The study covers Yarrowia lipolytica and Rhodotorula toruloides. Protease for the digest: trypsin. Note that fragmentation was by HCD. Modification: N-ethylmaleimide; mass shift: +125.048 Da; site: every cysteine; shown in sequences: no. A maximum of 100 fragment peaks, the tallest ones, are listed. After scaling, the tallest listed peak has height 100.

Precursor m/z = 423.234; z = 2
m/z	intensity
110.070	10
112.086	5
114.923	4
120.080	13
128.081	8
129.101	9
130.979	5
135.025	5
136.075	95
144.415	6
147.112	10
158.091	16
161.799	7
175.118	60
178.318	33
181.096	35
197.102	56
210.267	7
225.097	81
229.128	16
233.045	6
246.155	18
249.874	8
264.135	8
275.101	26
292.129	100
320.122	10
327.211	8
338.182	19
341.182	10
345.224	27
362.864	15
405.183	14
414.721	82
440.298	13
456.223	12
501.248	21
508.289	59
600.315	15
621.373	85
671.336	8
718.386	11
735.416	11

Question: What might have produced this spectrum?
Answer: SHIYVAR
Confidence in the match: high, 98%

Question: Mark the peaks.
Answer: 110.070 = immonium H, 112.086 = immonium R-NH3, 136.075 = immonium Y, 158.091 = y1-NH3, 175.118 = y1, 197.102 = a2, 225.097 = b2, 229.128 = y2-NH3, 246.155 = y2, 338.182 = b3, 345.224 = y3, 414.721 = prec-NH3++, 501.248 = b4, 508.289 = y4, 600.315 = b5, 621.373 = y5

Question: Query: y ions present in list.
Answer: y1, y2, y3, y4 and y5.

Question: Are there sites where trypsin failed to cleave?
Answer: Missed cleavages: none.

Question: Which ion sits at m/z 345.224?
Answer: Identity of m/z 345.224: y3 - the last 3 residues (VAR), charge 1+.